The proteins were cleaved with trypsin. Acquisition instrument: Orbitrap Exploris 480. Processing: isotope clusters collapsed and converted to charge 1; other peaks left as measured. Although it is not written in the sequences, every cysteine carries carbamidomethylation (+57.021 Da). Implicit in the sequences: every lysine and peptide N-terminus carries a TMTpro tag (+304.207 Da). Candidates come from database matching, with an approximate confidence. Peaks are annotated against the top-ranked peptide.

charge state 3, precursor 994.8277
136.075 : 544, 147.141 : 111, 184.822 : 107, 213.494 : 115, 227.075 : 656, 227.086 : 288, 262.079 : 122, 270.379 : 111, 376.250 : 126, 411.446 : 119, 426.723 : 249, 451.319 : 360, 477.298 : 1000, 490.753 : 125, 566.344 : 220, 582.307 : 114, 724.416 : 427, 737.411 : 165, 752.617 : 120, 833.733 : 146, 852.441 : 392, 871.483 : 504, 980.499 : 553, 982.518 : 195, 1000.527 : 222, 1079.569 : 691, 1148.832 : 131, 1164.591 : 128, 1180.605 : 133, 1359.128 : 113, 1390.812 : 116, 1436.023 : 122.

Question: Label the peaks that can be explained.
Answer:
* 451.319 = y1
* 566.344 = y2
* 724.416 = y4
* 871.483 = y5
* 1000.527 = y6
* 376.250 = b1
* 477.298 = b2
* 737.411 = b4
* 852.441 = b5
* 980.499 = b6
* 1079.569 = b7
* 1180.605 = b8
* 982.518 = y6-H2O
* 136.075 = Imm-Y

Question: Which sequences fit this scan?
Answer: ATPYDQVTTYNNFYEFGTDK (0.99)

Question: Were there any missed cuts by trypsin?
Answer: No missed sites.

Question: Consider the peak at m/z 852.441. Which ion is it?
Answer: The peak at m/z 852.441 is b5: the first 5 residues (ATPYD), charge 1+.

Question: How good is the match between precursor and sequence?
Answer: We calculate m/z 994.8266, so the error is +1.1 ppm.

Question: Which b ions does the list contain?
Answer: b1, b2, b4, b5, b6, b7 and b8.